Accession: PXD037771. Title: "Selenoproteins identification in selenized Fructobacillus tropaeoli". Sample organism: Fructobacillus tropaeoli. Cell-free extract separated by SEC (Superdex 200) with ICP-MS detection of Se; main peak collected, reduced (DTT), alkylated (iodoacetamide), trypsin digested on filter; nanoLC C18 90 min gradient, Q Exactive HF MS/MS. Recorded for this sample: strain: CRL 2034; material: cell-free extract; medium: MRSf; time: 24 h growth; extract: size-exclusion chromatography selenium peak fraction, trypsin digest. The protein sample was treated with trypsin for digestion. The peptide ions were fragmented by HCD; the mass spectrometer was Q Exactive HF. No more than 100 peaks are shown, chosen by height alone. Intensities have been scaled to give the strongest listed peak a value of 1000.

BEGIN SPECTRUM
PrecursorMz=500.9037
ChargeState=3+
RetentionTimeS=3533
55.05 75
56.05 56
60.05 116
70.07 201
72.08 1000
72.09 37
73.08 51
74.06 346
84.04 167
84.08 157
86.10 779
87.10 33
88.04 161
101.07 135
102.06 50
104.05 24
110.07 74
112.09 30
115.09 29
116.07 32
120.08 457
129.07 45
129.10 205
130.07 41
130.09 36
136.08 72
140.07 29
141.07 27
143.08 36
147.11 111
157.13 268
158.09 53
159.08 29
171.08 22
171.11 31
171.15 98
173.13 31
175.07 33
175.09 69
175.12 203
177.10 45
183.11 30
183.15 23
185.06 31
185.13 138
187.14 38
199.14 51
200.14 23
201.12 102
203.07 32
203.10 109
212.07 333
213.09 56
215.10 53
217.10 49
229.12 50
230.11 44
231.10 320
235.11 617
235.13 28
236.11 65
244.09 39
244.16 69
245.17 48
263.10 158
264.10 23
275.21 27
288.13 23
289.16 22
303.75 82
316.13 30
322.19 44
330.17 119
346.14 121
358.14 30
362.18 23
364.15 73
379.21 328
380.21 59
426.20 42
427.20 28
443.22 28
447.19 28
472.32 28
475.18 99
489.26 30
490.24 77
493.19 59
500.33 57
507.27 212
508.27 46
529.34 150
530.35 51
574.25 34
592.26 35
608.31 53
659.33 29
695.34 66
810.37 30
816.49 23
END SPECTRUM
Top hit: DFTEVVDSTQGFR
How sure: very strong, 99%
Modifications: none | Matched intensity: 50% | Observed mass: 1499.689 Da | Order not fixed by the main ion series: D1-F2
Labelled peaks: 60.05 [Imm-S], 72.08 [Imm-V], 73.08 [Imm-V isotope], 74.06 [Imm-T], 84.04 [Imm-E-H2O], 88.04 [a1], 101.07 [Imm-Q], 102.06 [Imm-E], 112.09 [Imm-R-NH3], 120.08 [Imm-F], 158.09 [y1-NH3], 175.12 [y1], 235.11 [a2], 236.11 [a2 isotope], 263.10 [b2], 264.10 [b2 isotope], 322.19 [y2], 330.17 [int(TEV)], 346.14 [b3-H2O], 362.18 [y3-NH3], 364.15 [b3], 379.21 [y3], 380.21 [y3 isotope], 475.18 [b4-H2O], 489.26 [y4-H2O], 490.24 [y4-NH3], 493.19 [b4], 507.27 [y4], 508.27 [y4 isotope], 574.25 [b5-H2O], 592.26 [b5], 608.31 [y5], 695.34 [y6], 810.37 [y7]